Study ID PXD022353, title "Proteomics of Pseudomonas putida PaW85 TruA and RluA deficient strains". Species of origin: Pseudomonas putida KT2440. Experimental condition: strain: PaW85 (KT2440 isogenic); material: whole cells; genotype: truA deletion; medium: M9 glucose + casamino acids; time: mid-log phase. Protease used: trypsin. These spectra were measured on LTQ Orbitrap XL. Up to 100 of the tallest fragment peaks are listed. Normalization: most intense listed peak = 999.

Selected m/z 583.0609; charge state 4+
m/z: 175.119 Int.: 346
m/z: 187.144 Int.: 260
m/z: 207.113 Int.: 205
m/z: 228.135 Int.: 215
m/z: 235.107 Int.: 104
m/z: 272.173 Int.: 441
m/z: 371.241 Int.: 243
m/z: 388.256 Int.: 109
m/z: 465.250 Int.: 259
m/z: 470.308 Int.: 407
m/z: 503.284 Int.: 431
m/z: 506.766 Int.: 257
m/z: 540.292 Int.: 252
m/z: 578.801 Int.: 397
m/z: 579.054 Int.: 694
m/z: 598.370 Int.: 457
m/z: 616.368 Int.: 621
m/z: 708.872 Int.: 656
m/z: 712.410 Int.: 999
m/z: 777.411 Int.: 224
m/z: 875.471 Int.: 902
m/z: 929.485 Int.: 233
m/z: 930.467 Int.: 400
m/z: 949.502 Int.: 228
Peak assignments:
- 175.119: y1
- 207.113: internal FS-CO
- 228.135: internal QV
- 235.107: internal FS
- 272.173: y2
- 371.241: y3
- 470.308: y4
- 506.766: y8^2
- 578.801: precursor-NH3^4
- 579.054: precursor-NH3^4 13C
- 598.370: y5
- 708.872: y12^2
- 712.410: y6
- 777.411: y13^2
- 875.471: y7
- 930.467: b17^2
Sequences that fit:
1. KGATLAFSHGFSIHYNQVVPR (prob. 99%)
Elemental formula: C107H161N31O28
Mass error: +0.8 ppm
Explained intensity: 74%
Backbone bonds with an ion: 10 of 20
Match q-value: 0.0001
Source protein: Ketol-acid reductoisomerase (NADP(+)) (ilvC, Q88DZ0)
Organism: Pseudomonas putida
Precursor neutral mass: 2328.214 Da
Order not shown by the fragments: K1-S8, G10-I13